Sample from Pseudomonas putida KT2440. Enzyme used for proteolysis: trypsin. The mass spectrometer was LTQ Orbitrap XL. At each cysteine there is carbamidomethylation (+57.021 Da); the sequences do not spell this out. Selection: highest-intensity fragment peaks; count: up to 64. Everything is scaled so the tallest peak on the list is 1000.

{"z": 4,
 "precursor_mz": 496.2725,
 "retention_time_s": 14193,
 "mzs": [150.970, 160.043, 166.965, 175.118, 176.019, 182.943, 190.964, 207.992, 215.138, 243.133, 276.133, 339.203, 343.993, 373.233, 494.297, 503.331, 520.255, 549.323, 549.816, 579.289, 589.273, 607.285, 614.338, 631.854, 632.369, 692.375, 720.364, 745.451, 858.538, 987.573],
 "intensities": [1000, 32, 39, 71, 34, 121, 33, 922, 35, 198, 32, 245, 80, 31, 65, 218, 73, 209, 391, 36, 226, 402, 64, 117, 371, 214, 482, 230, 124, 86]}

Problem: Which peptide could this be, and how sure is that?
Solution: RESFSLFQELLESIKR (confident)

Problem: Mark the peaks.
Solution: {"175.118": "y1 +R", "503.331": "y4 +SIK", "632.369": "y5 +E", "745.451": "y6 +L", "373.233": "y6²⁺", "858.538": "y7 +L", "987.573": "y8 +E", "494.297": "y8²⁺", "631.854": "y10²⁺ +FQ", "520.255": "b4", "607.285": "b5 +S", "720.364": "b6 +L", "549.323": "y9-H2O²⁺", "549.816": "y9-NH3²⁺", "589.273": "b5-H2O", "579.289": "a5", "692.375": "a6", "215.138": "EL-CO internal", "243.133": "EL internal", "276.133": "FQ internal"}

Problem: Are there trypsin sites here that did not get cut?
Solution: Number missed: 2, directly after R1 and K15.

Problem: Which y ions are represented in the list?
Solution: y1, y4, y5, y6, y7, y8 and y10.

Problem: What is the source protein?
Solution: Protein translocase subunit SecA (secA, Q88N69), residues 805 to 820.